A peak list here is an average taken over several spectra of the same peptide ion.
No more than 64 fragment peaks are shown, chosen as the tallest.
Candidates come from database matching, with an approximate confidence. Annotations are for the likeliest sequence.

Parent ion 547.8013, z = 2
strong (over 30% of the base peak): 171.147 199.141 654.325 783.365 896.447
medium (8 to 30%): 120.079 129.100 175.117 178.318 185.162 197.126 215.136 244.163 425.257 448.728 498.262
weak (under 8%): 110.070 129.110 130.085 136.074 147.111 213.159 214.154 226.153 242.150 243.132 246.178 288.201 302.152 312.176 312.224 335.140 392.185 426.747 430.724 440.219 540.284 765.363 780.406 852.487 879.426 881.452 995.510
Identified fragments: 896.447: y7, 171.147: a2, 783.365: y6, 199.141: b2, 654.325: y5, 448.728: y7^2, 175.117: y1, 215.136: LE-28 internal, 425.257: y3, 185.162: VL-28 internal, 498.262: y8^2, 995.510: y8, 243.132: LE internal, 879.426: y7-17, 312.176: y2, 110.070: imm(H), 540.284: y4, 440.219: y7-17^2, 392.185: y6^2, 213.159: VL internal, 312.224: b3, 129.110: imm(R)
Best candidate: VVLENDLHR (99%)
Molecular formula: C47H79N15O15
Cleavages seen: 8 of 8
Protein: NADH-quinone oxidoreductase subunit G (nuoG, P33602)
Order taken from the database: none

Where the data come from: The sample is from Escherichia coli. Fragmentation was carried out by HCD.